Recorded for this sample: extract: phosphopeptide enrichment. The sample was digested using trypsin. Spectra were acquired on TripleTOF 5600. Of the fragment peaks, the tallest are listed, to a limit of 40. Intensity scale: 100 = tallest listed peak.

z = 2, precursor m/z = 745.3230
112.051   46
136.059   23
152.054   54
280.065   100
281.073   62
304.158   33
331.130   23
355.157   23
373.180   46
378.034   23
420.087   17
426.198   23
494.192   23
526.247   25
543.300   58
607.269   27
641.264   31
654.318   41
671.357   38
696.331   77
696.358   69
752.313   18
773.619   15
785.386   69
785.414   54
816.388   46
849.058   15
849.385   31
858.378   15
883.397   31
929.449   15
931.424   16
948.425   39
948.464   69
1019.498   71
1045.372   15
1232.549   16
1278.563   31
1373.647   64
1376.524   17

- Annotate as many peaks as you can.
  304.158 (y2), 641.264 (y5), 1376.524 (y12), 607.269 (b6), 849.385 (b8), 1019.498 (b10), 373.180 (y3-98), 671.357 (y6-98), 785.386 (y7-98), 948.464 (y8-98), 1278.563 (y12-98), 355.157 (b4-18), 426.198 (b5-18), 696.331 (precursor-98(2+))

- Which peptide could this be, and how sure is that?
  IGSDAYNQGLS[Phospho]ER
Estimated confidence: 0.99
Other possibilities: none in contention

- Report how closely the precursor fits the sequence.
  Calc. m/z 745.3196, error +4.6 ppm.

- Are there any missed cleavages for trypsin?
  No site was missed.